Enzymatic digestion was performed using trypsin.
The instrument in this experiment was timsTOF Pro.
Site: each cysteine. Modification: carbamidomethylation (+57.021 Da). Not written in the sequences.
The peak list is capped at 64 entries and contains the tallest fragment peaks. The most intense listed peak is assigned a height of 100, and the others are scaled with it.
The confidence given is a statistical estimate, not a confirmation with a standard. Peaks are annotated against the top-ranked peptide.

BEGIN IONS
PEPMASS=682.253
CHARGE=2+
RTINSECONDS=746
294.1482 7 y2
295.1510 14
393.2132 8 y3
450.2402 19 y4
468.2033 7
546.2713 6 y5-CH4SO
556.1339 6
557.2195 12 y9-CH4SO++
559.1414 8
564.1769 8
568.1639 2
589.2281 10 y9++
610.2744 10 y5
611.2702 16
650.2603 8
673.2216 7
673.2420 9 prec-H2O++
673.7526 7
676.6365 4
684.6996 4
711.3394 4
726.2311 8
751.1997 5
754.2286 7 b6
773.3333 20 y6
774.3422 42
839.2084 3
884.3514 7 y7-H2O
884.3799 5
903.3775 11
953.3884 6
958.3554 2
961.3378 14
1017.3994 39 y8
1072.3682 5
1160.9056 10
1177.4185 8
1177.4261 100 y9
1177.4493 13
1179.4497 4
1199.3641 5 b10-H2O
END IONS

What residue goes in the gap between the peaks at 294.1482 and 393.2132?
Subtraction gives 99.0650, which matches the residue mass of valine (V) (99.0684).

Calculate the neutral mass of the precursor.
1362.491 Da, from (m/z − 1.00728) × 2.

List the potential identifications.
{"GECDEYCGVM[Oxidation]K": "99%"}

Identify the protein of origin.
Protein AMBP (A0A8K9XLL8, Oncorhynchus mykiss), residues 337 to 347 (shared; other genes: 4).